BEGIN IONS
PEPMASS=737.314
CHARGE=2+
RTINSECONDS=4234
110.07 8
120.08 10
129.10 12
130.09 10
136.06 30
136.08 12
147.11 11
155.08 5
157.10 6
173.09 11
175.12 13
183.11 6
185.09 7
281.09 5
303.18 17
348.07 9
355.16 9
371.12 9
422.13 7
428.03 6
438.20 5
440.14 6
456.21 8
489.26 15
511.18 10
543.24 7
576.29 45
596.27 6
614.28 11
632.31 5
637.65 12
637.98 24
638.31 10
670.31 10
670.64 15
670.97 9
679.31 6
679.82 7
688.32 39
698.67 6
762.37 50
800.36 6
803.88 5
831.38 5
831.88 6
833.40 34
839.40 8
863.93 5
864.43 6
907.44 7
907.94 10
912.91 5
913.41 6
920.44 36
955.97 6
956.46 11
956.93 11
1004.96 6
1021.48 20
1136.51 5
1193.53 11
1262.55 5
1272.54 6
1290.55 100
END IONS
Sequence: LS[Phospho]GDTSAWSWGAR (0.99)
Molecular formula: C61H89N18O23P; Calculated monoisotopic mass: 1472.6086 Da; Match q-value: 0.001; Species: Pseudomonas aeruginosa; Neutral mass: 1472.613 Da; Order not fixed by the main ion series: L1-S2, G11-A12
Peak labels: 175.12 (y1) | 303.18 (y3) | 489.26 (y4) | 576.29 (y5) | 762.37 (y6) | 833.40 (y7) | 920.44 (y8) | 1021.48 (y9) | 1136.51 (y10) | 1193.53 (y11) | 281.09 (b2) | 1262.55 (y12-H3PO4) | 183.11 (b2-H3PO4) | 355.16 (b4-H3PO4) | 456.21 (b5-H3PO4) | 543.24 (b6-H3PO4) | 614.28 (b7-H3PO4) | 800.36 (b8-H3PO4) | 688.32 (parent-H3PO4++)

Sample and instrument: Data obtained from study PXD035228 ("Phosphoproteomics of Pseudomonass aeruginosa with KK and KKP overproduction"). Species sampled: Pseudomonas aeruginosa PAO1. Experimental condition: strain: PAO1; genotype: overexpression of pfkA-pfkB-pfpC (KKP) from pHERD20T; treatment: L-arabinose induction; medium: LB with ampicillin. The peptides result from digestion with trypsin. Fragmentation was carried out by HCD, with Q Exactive HF as the instrument.